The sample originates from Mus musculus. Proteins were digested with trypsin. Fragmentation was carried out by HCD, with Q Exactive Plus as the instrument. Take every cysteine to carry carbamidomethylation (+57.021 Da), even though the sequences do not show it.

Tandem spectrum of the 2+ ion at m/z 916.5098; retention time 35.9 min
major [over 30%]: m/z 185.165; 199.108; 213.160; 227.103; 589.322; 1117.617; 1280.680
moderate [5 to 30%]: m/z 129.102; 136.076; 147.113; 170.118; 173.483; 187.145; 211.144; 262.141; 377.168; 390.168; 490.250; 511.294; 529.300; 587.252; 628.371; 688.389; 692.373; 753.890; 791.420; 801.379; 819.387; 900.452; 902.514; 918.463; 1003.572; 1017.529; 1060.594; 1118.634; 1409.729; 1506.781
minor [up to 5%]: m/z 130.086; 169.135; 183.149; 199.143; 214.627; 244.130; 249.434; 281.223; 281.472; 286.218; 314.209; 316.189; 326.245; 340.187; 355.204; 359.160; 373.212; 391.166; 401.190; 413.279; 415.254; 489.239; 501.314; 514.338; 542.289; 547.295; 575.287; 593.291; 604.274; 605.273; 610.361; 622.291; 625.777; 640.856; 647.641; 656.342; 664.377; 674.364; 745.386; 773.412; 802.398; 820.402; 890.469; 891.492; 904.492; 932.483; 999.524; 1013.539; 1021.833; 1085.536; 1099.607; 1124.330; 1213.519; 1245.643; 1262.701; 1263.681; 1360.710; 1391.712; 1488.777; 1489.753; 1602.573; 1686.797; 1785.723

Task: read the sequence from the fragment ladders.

The precursor at m/z 916.5098, charge 2+, has a neutral mass of 1831.005 Da.

y ions read from the C-terminal end; the starting point is water plus a proton (19.018):
y1 147.113: +128.095 = K
y2 262.141: +115.028 = D
y3 377.168: +115.027 = D
y4 490.250: +113.082 = L/I
y5 589.322: +99.072 = V
y6 688.389: +99.067 = V
y? 902.514: +214.125 = possibly L/I + T
y? 1003.572: +101.058 = T
y? 1060.594: +57.022 = G
y? 1117.617: +57.023 = G
y? 1280.680: +163.063 = Y
y? 1409.729: +129.049 = E
y? 1506.781: +97.052 = P
How far from the last y ion to MH+? 325.23 = a gap, not read here

b series | from N-terminus | start H+ (1.007):
b2 213.160: +212.153 = possibly L/I + V
b3 326.245: +113.085 = L/I

These steps get as far as <gap 212.153>LPEYGGT<gap 214.125>VVLDDK, leaving the gaps open. Mass does not tell L from I, so L stands for either.

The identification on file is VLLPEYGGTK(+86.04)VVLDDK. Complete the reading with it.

212.153 = VL (calculated 212.152)
214.125 = K(+86.04) (calculated 214.132)
Total: 1830.998 Da calculated, 1831.005 Da from the precursor.

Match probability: 90%
Ion assignments: {"y1": 147.113, "y2": 262.141, "y3": 377.168, "y4": 490.250, "y5": 589.322, "y6": 688.389, "y7": 902.514, "y8": 1003.572, "y9": 1060.594, "y10": 1117.617, "y11": 1280.680, "y12": 1409.729, "y13": 1506.781, "y13 2+": 753.890, "b2": 213.160, "b3": 326.245, "y1-H2O": 129.102, "y1-NH3": 130.086, "y2-H2O": 244.130, "y3-H2O": 359.160, "y10-H2O": 1099.607, "y12-H2O": 1391.712, "y13-H2O": 1488.777, "y13-NH3": 1489.753, "y13-NH3 2+": 745.386, "a2": 185.165, "LP-CO internal": 183.149, "PE-CO internal": 199.108, "LP internal": 211.144, "PE internal": 227.103, "K(+86.04)V internal": 314.209, "TK(+86.04) internal": 316.189, "LPE internal": 340.187, "GTK(+86.04) internal": 373.212, "PEY internal": 390.168, "K(+86.04)VV internal": 413.279, "TK(+86.04)V internal": 415.254, "Imm-Y": 136.076}